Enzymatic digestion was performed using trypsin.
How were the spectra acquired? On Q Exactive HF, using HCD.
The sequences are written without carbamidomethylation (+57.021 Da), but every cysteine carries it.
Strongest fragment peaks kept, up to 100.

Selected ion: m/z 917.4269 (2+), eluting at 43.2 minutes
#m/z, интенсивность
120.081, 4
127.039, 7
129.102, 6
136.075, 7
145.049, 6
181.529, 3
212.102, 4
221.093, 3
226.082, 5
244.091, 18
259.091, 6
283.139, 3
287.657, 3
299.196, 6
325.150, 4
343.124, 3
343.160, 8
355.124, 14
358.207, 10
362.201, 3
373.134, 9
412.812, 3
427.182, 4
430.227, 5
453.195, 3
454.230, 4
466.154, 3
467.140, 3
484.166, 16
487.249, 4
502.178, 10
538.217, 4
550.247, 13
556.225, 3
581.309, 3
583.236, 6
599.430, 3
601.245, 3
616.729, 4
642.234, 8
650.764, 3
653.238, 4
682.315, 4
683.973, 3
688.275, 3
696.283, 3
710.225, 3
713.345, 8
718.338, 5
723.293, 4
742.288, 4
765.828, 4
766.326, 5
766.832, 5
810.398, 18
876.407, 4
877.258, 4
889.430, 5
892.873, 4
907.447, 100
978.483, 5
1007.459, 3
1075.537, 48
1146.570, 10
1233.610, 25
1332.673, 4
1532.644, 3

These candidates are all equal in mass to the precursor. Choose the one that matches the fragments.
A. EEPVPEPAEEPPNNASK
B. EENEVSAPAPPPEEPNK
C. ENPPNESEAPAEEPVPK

EENEVSAPAPPPEEPNK, listed as B. For the b and y ions, the match counts are 1 for A, 16 for B and 1 for C.

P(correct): 99%
Ions assigned: y1-H2O (129.102), int PN (212.102), int EN-H2O (226.082), int EN (244.091), b2 (259.091), int NEV-H2O (325.150), int NEV (343.160), b3-H2O (355.124), y3 (358.207), b3 (373.134), int PPEE (453.195), y8++ (454.230), b4-H2O (484.166), y4 (487.249), b4 (502.178), int PPPEE (550.247), b5-H2O (583.236), b5 (601.245), b6 (688.275), y6 (713.345), b7-NH3 (742.288), y7 (810.398), y8-H2O (889.430), y8 (907.447), y9 (978.483), y10 (1075.537), y11 (1146.570), y12 (1233.610), y13 (1332.673)